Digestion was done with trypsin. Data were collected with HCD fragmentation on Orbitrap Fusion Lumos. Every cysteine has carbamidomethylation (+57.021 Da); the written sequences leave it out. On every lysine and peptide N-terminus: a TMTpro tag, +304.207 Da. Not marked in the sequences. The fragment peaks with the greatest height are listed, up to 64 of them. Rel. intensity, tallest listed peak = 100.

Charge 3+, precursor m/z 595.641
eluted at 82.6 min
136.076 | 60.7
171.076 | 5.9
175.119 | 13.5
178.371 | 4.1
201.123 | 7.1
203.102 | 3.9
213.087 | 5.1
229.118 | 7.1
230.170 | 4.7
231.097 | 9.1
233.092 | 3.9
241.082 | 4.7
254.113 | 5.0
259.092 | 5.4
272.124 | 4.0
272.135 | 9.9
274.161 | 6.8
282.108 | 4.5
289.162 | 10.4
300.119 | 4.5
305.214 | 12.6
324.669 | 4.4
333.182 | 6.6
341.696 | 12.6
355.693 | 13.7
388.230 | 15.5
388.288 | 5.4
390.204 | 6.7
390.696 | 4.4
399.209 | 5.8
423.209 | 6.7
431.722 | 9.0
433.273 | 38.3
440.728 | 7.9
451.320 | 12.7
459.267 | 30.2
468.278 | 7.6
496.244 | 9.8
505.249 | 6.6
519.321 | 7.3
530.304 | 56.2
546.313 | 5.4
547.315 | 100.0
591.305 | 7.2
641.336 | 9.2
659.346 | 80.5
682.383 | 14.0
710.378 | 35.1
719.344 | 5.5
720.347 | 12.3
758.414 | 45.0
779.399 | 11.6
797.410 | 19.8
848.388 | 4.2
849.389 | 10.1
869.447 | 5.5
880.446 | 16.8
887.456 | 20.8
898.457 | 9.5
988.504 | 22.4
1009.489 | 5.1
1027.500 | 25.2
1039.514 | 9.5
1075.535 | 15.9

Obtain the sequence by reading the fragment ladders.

Precursor m/z 595.641 at 3+ works out to 1783.901 Da neutral mass.

y-ion series, C-terminus onward, starting at 19.018 (water plus a proton):
y1 175.119: +156.101 = R
y2 289.162: +114.043 = N
y3 388.230: +99.068 = V
y4 459.267: +71.037 = A
y5 530.304: +71.037 = A
y6 659.346: +129.042 = E
y7 758.414: +99.068 = V
y8 887.456: +129.042 = E
y9 988.504: +101.048 = T
y10 1075.535: +87.031 = S
From the last y ion to the intact peptide (MH+): 709.37 = unidentified residues

The b series is read from the N-terminus and starts from a proton (1.007):
b1 433.273: +432.266 = Q with the terminal +304.21
b2 547.315: +114.042 = N
b3 710.378: +163.063 = Y
b4 797.410: +87.032 = S
b5 898.457: +101.047 = T
b6 1027.500: +129.043 = E

QNYSTEVEAAVNR, calculated mass 1783.903 Da, is the peptide that was matched.

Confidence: 0.99
Fragment annotation: y1 +R = 175.119; y2 +N = 289.162; y3 +V = 388.230; y4 +A = 459.267; y5 +A = 530.304; y6 +E = 659.346; y7 +V = 758.414; y8 +E = 887.456; y9 +T = 988.504; y10 +S = 1075.535; b1 +Q = 433.273; b2 +N = 547.315; b3 +Y = 710.378; b4 +S = 797.410; b5 +T = 898.457; b6 +E = 1027.500; y2-NH3 = 272.135; y6-H2O = 641.336; y8-H2O = 869.447; b4-H2O = 779.399; b5-H2O = 880.446; b6-H2O = 1009.489; a2 = 519.321; a3 = 682.383; internal EV-CO = 201.123; internal TE-CO = 203.102; internal TE-H2O = 213.087; internal EV = 229.118; internal TE = 231.097; internal EAA-H2O = 254.113; internal EAA = 272.124; immonium Y = 136.076; cleaved tag = 305.214